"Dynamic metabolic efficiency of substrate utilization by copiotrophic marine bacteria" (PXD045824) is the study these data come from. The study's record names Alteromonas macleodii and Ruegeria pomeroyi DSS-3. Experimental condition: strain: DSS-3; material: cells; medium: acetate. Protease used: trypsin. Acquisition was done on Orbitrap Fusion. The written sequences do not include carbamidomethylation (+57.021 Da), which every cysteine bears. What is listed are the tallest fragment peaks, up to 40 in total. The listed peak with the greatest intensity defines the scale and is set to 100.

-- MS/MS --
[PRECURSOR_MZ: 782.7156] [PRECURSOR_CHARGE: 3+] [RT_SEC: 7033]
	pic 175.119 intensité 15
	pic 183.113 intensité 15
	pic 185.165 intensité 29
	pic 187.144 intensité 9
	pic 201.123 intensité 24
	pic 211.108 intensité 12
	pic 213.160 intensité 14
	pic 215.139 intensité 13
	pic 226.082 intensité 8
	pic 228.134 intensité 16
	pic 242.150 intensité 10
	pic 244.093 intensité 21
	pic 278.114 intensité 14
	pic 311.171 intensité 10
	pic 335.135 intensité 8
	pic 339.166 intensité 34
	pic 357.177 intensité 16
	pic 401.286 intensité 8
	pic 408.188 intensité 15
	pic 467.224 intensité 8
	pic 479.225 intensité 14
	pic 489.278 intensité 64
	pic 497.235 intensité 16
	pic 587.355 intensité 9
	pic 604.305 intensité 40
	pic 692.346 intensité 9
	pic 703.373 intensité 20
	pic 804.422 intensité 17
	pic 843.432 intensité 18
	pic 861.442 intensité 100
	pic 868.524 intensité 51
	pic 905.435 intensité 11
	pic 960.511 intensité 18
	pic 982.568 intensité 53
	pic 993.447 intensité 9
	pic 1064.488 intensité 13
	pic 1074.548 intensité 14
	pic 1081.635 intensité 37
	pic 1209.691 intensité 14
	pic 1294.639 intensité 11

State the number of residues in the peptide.
Peptide length = 22 residues.

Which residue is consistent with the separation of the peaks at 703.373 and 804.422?
The gap comes to 101.049. The residue that fits is threonine (T), residue mass 101.048.

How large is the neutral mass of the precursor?
2345.125 Da, i.e. (m/z − 1.00728) × 3.

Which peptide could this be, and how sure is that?
EVQSALNYFGYNVGTVDGSLGR
Conf.: 99%
Alternative assignments: -

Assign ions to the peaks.
175.119 -> y1 +R, 489.278 -> y5, 604.305 -> y6 +D, 703.373 -> y7 +V, 804.422 -> y8 +T, 861.442 -> y9 +G, 960.511 -> y10 +V, 1074.548 -> y11 +N, 1294.639 -> y13 +GY, 357.177 -> b3 +EVQ, 905.435 -> b8, 843.432 -> y9-H2O, 211.108 -> b2-H2O, 339.166 -> b3-H2O, 497.235 -> b5-H2O, 201.123 -> a2, 228.134 -> int VQ, 278.114 -> int NY, 335.135 -> int GYN
Another precursor seems to contribute: ENLQVNPALADLLR, 2+, precursor 783.44. Ions: 244.093 -> b2, 401.286 -> y3, 587.355 -> y5, 868.524 -> y8, 982.568 -> y9, 1081.635 -> y10, 1209.691 -> y11